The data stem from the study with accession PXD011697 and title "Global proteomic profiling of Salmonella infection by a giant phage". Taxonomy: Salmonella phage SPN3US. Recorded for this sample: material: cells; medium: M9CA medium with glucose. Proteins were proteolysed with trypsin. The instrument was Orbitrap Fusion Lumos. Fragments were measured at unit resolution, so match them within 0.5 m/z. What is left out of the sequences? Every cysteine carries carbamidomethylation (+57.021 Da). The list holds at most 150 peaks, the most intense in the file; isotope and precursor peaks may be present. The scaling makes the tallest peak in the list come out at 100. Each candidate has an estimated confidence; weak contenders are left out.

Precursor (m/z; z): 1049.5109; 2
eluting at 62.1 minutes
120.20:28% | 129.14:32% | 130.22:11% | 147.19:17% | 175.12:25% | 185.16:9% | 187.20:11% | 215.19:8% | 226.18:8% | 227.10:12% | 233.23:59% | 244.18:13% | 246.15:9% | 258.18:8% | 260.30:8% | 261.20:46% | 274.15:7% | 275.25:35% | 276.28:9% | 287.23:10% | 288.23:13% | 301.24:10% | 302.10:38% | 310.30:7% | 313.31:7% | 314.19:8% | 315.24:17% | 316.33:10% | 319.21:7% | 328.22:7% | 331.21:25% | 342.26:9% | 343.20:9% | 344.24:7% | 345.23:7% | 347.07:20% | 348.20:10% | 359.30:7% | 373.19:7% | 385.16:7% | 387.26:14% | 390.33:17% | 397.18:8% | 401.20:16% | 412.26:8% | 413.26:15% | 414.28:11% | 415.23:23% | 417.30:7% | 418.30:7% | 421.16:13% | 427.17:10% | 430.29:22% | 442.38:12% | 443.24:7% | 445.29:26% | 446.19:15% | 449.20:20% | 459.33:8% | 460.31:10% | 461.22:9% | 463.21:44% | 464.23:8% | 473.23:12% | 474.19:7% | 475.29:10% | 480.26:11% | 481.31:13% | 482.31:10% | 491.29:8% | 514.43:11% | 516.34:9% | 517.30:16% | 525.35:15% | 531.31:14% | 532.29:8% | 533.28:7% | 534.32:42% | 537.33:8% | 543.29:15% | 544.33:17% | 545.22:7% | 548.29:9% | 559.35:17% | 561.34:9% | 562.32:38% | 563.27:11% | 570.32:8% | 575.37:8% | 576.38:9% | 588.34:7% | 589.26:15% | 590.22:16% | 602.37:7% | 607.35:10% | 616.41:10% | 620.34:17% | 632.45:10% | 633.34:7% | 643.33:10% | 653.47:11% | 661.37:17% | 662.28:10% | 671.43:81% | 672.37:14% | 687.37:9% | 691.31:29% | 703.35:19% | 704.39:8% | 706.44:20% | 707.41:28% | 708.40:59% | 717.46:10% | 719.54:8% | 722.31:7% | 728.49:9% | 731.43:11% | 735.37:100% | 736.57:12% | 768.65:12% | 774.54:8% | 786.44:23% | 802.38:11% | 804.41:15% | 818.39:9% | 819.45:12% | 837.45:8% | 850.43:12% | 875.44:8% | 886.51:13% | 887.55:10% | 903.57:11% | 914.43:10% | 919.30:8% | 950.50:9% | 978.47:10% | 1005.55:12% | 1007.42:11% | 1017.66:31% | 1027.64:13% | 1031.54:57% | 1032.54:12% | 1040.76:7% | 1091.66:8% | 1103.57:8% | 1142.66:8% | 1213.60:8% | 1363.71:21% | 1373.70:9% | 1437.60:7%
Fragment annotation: 147.19 [y1]; 275.25 [y2]; 390.33 [y3]; 537.33 [y4]; 735.37 [y6]; 850.43 [y7]; 978.47 [y8]; 1091.66 [y9]; 1437.60 [y12]; 719.54 [y12^2+]; 818.39 [y14^2+]; 261.20 [b2]; 348.20 [b3]; 463.21 [b4]; 562.32 [b5]; 661.37 [b6]; 1007.42 [b9]; 1363.71 [b12]; 129.14 [y1-H2O]; 258.18 [y2-NH3]; 373.19 [y3-NH3]; 620.34 [y5-H2O]; 445.29 [b4-H2O]; 544.33 [b5-H2O]; 643.33 [b6-H2O]; 1103.57 [b10-NH3]; 233.23 [a2]; 534.32 [a5]; 1040.76 [precursor-H2O^2+]; 464.23 [b4 isotope]; 545.22 [b5-H2O isotope]; 563.27 [b5 isotope]
Peptide candidates:
* FLSDVVCADLKDPTM[+15.9949]DKK, firm, 99%
Modified residues: oxidation on M15; Monoisotopic mass: 2097.0122 Da; Error: -2.4 ppm; Matched intensity: 30%; Cleavages seen: 13 of 17; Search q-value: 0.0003; From protein: Uncharacterized protein (SPN3US_0032, G5DEC5); Protein positions: 120-137; Precursor neutral mass: 2097.007 Da